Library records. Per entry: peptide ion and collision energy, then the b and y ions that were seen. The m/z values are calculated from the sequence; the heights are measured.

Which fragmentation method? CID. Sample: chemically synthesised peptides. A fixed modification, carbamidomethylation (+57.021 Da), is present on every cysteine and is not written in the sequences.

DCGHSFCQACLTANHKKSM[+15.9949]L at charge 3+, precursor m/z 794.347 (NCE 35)
  956.447,100.0 y16 2+
  912.931,38.5 y15 2+
  1008.435,28.2 b17 2+
  1053.488,28.2 y18 2+
  839.397,25.6 y14 2+
  944.498,25.6 y8
  880.340,20.5 b15 2+
  1045.546,20.5 y9
  759.418,18.0 y6
  695.352,15.4 y12 2+
  1024.977,15.4 y17 2+
  470.145,12.8 b4
  557.177,12.8 b5
  622.359,12.8 y5
  719.271,12.8 b12 2+
  873.461,12.8 y7
  1063.372,12.8 b9
  494.264,10.3 y4
  523.277,10.3 y9 2+
  704.246,10.3 b6
  532.190,7.7 b9 2+
  612.205,7.7 b10 2+
  992.335,7.7 b8
  366.169,5.1 y3
  437.234,5.1 y7 2+
  472.753,5.1 y8 2+
  496.671,5.1 b8 2+
  659.834,5.1 y11 2+
  668.747,5.1 b11 2+
  864.276,5.1 b7
  1133.503,5.1 y19 2+
  1158.630,5.1 y10
  1223.403,5.1 b10
  380.213,2.6 y6 2+
  579.819,2.6 y10 2+
  1051.951,2.6 b18 2+
  1336.487,2.6 b11

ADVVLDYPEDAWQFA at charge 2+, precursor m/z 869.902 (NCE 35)
  963.421,100.0 y8
  776.383,84.0 b7
  1126.484,26.0 y9
  613.319,19.0 b6
  1502.680,14.0 b13
  1241.511,10.0 y10
  1354.595,9.0 y11
  737.325,8.0 y6
  1188.542,8.0 b11
  498.292,6.0 b5
  385.208,5.0 b4
  1374.621,5.0 b12
  551.261,4.0 y4
  1002.478,4.0 b9
  1117.505,4.0 b10
  365.182,2.0 y3
  1453.663,2.0 y12
  286.140,1.0 b3
  622.298,1.0 y5

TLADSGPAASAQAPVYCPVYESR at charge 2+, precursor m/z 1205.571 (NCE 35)
  1269.593,100.0 y10
  1340.630,37.0 y11
  1141.548,35.0 b13
  910.409,27.0 y7
  1626.758,26.0 y14
  750.378,25.0 y6
  1073.472,22.0 y8
  1468.689,15.0 y12
  1539.726,15.0 y13
  1660.764,13.0 b17
  1500.733,11.0 b16
  1070.511,10.0 b12
  961.957,7.0 y18 2+
  1098.505,7.0 y21 2+
  1697.795,7.0 y15
  554.257,6.0 y4
  933.446,6.0 y17 2+
  1337.670,6.0 b15
  784.384,5.0 b9
  1005.473,5.0 y19 2+
  1856.885,4.0 b19
  871.416,3.0 b10
  942.453,3.0 b11
  1865.885,3.0 y17
  713.346,2.0 b8
  1062.986,2.0 y20 2+
  391.194,1.0 y3
  884.920,1.0 y16 2+
  1922.906,1.0 y18

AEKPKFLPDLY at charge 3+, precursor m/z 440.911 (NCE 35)
  570.327,100.0 b10 2+
  182.081,34.2 y1
  407.745,20.3 b7 2+
  513.785,16.5 b9 2+
  165.095,10.1 b3 2+
  201.087,3.8 b2
  295.165,3.8 y2
  507.245,3.8 y4
  329.182,1.3 b3

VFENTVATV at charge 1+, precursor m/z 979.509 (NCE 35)
  690.346,100.0 b6
  862.430,58.2 b8
  761.383,37.3 b7
  591.277,29.9 b5
  490.287,10.4 y5
  733.373,10.4 y7
  604.330,6.0 y6
  376.187,3.0 b3
  880.441,1.5 y8

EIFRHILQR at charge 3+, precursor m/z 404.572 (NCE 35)
  398.727,100.0 b6 2+
  485.291,11.0 y7 2+
  390.202,7.0 b3
  416.262,7.0 y3
  333.706,3.0 y5 2+
  175.119,2.0 y1
  265.176,2.0 y4 2+
  303.178,2.0 y2
  529.346,2.0 y4
  666.405,2.0 y5
  683.362,1.0 b5

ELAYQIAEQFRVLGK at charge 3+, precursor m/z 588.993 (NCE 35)
  644.872,100.0 y11 2+
  580.843,73.0 y10 2+
  726.404,65.0 y12 2+
  524.301,64.0 y9 2+
  761.922,53.0 y13 2+
  488.782,24.0 y8 2+
  809.933,18.0 b14 2+
  572.388,9.0 y5
  424.261,7.0 y7 2+
  818.464,4.0 y14 2+
  243.134,3.0 b2
  360.232,3.0 y6 2+
  675.346,3.0 b11 2+
  718.377,3.0 b6
  204.134,2.0 y2
  286.698,2.0 y5 2+
  317.218,2.0 y3
  416.287,2.0 y4
  789.414,2.0 b7
  477.234,1.0 b4

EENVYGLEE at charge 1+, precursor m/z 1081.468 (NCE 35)
  934.415,100.0 b8
  805.373,67.0 b7
  610.272,42.0 y5
  635.267,21.0 b5
  823.383,11.0 y7
  692.289,7.0 b6
  709.340,7.0 y6
  472.204,2.0 b4
  390.187,1.0 y3
  447.209,1.0 y4

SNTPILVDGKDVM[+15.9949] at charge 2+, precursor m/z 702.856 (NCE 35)
  551.794,100.0 y10 2+
  680.292,83.0 y6
  1102.581,58.0 y10
  779.360,41.0 y7
  892.444,36.0 y8
  1239.658,31.0 b12
  602.318,28.0 y11 2+
  565.265,24.0 y5
  725.419,14.0 b7
  570.798,11.0 b11 2+
  840.446,10.0 b8
  303.130,9.0 b3
  626.351,8.0 b6
  513.267,7.0 b5
  1005.529,5.0 y9
  620.333,4.0 b12 2+
  1140.589,4.0 b11
  1203.629,4.0 y11
  508.244,3.0 y4
  202.082,2.0 b2
  265.122,2.0 y2
  400.183,2.0 b4
  503.268,2.0 y9 2+
  659.340,2.0 y12 2+
  897.468,2.0 b9
  1025.563,2.0 b10
  380.149,1.0 y3